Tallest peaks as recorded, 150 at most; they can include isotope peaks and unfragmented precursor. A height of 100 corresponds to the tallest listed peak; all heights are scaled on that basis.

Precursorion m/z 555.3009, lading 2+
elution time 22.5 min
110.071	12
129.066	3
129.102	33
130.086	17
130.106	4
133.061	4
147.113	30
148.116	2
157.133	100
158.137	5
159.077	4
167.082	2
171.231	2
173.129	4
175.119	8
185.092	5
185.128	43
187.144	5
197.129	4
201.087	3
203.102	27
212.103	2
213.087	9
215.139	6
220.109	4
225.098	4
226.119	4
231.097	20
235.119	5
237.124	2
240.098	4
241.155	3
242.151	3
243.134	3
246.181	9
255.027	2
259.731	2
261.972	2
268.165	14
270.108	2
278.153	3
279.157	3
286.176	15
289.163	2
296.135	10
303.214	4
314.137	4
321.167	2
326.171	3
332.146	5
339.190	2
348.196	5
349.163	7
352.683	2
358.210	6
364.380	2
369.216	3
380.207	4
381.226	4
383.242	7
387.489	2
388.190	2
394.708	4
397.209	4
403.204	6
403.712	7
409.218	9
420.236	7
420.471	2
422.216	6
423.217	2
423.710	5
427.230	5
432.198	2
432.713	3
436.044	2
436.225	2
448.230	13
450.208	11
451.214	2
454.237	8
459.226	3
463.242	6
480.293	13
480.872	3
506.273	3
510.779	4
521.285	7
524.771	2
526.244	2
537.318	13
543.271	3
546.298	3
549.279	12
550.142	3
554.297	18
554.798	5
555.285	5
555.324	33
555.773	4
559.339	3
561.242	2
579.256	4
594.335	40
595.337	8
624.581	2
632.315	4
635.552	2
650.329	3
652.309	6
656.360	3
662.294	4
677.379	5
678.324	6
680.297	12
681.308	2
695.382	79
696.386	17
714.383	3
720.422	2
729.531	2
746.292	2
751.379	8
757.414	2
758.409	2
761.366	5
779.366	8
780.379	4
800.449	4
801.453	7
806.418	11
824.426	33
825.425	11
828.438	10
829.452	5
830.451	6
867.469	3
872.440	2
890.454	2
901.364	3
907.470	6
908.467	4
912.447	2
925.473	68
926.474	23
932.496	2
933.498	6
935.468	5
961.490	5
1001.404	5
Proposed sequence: ALTQ(+0.98)TGGPHVK [99%]
Chemical formula: C48H80N14O16
Calculated mass: 1108.5877 Da
Protein match: Filamin-A (FLNA, P21333)
Location: 1284-1294
Organism: Homo sapiens
Identified fragments:
mz,ion
110.071,imm. H
129.102,y1-H2O
130.086,y1-NH3
130.106,y1-H2O M+1
147.113,y1
148.116,y1 M+1
157.133,a2
158.137,a2 M+1
159.077,TG internal
185.128,b2
187.144,LT-CO internal
197.129,LT-H2O internal
203.102,TQ(+0.98)-CO internal
212.103,GGP internal
213.087,TQ(+0.98)-H2O internal
215.139,LT internal
231.097,TQ(+0.98) internal
235.119,PH internal
246.181,y2
268.165,b3-H2O
286.176,b3
314.137,TQ(+0.98)T-H2O internal
332.146,TQ(+0.98)T internal
339.190,y7-H2O^2
348.196,y7^2
349.163,GGPH internal
383.242,y3
397.209,b4-H2O
403.712,y8-H2O^2
423.710,b9-H2O^2
432.713,b9^2
454.237,y9-H2O^2
463.242,y9^2
480.293,y4
510.779,y10-H2O^2
537.318,y5
546.298,parent-H2O^2
594.335,y6
595.337,y6 M+1
677.379,y7-H2O
695.382,y7
696.386,y7 M+1
806.418,y8-H2O
824.426,y8
825.425,y8 M+1
907.470,y9-H2O
908.467,y9-H2O M+1
925.473,y9
926.474,y9 M+1

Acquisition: Organism(s): Homo sapiens. Sample conditions: clinical group: histologically normal; time: adult; material: platelets; extract: SDS-PAGE gel protein fractionation; method: gel fractionation, LTQ Orbitrap Elite; fraction: 03. Protease used: trypsin. Peptides were fragmented with HCD.